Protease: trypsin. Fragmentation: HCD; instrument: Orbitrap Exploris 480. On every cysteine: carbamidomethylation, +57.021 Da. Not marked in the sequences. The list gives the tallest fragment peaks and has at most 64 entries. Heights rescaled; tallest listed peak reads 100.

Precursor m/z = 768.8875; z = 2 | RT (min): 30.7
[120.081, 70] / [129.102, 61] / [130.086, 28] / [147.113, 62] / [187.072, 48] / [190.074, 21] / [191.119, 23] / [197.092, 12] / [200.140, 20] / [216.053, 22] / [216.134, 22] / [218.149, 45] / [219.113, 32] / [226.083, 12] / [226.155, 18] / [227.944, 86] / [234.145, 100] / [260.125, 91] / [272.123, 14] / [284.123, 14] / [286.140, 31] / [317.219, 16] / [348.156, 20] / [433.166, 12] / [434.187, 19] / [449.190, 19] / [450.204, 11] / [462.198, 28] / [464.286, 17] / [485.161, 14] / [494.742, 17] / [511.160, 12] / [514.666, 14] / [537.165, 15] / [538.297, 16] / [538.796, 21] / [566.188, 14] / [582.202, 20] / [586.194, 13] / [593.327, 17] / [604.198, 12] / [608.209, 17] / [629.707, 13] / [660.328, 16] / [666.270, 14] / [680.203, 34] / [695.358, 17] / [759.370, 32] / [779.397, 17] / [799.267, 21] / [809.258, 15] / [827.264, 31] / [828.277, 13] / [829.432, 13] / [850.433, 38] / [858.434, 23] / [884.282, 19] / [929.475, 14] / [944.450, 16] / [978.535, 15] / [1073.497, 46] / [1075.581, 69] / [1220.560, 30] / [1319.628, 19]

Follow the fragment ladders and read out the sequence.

Precursor: m/z 768.8875; charge: 2+; neutral mass: 1535.760 Da.

y series | from C-terminus | start H2O + H+ (19.018):
y1 147.113: +128.095 = K
y2 218.149: +71.036 = A
y3 317.219: +99.070 = V
y4 464.286: +147.067 = F
y5 593.327: +129.041 = E
y? 779.397: +186.070 = a gap consistent with W, or A + D, or E + G
y? 850.433: +71.036 = A
y? 978.535: +128.102 = K
y? 1075.581: +97.046 = P
Interval from the last y ion to the full peptide (MH+): 461.19 = an unassigned stretch

b series, N-terminal residue first, counted from a proton (1.007):
b2 219.113: +218.106 = a gap consistent with A + F
b3 348.156: +129.043 = E
b4 462.198: +114.042 = N
b? 829.432: +367.234 = an unassigned stretch
b? 944.450: +115.018 = D
b? 1073.497: +129.047 = E
b? 1220.560: +147.063 = F
b? 1319.628: +99.068 = V
What is left from the last b ion to MH+ less water: 199.13 = a gap consistent with A + K

Given the precursor mass, the b ion at 829.432 and the y ion at 779.397 break bonds that are 71.05 apart: A

The steps fix {218.106}ENPKAADEFVAK, where a mass stands for residues that they leave open.

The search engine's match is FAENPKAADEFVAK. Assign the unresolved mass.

Gap 218.106 -> FA (218.106)
Its calculated mass is 1535.762 Da, and the precursor gives 1535.760.

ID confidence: 99%
Interpreted peaks: 120.081 immonium F, 129.102 y1-H2O, 130.086 y1-NH3, 147.113 y1, 191.119 a2, 200.140 y2-H2O, 218.149 y2, 219.113 b2, 317.219 y3, 348.156 b3, 462.198 b4, 464.286 y4, 538.297 y10²⁺, 538.796 y10²⁺ isotope, 593.327 y5, 660.328 b12²⁺, 695.358 y13²⁺, 779.397 y7, 829.432 b8, 850.433 y8, 944.450 b9, 978.535 y9, 1073.497 b10, 1075.581 y10, 1220.560 b11, 1319.628 b12